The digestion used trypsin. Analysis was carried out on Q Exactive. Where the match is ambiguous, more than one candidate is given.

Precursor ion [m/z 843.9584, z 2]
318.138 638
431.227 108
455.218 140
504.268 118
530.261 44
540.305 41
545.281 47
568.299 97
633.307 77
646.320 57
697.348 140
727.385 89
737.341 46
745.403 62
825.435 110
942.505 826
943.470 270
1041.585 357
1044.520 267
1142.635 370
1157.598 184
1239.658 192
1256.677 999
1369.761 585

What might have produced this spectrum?
M(ox)GLINTVVPLEDLEK
Confidence: near certain
Other candidates: none found

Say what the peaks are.
431.227 b(4), 455.218 int(PLED), 504.268 y(4), 545.281 b(5), 568.299 int(PLEDL), 633.307 y(5), 646.320 b(6), 727.385 b(7)-H2O, 745.403 b(7), 825.435 y(7)-H2O, 942.505 y(8), 1041.585 y(9), 1142.635 y(10), 1239.658 y(11)-NH3, 1256.677 y(11), 1369.761 y(12)

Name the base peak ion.
m/z: 1256.677 | Ion: y(11) | Description: the last 11 residues (NTVVPLEDLEK), charge 1+

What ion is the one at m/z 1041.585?
At m/z 1041.585: y(9), corresponding to the last 9 residues (VVPLEDLEK), charge 1+.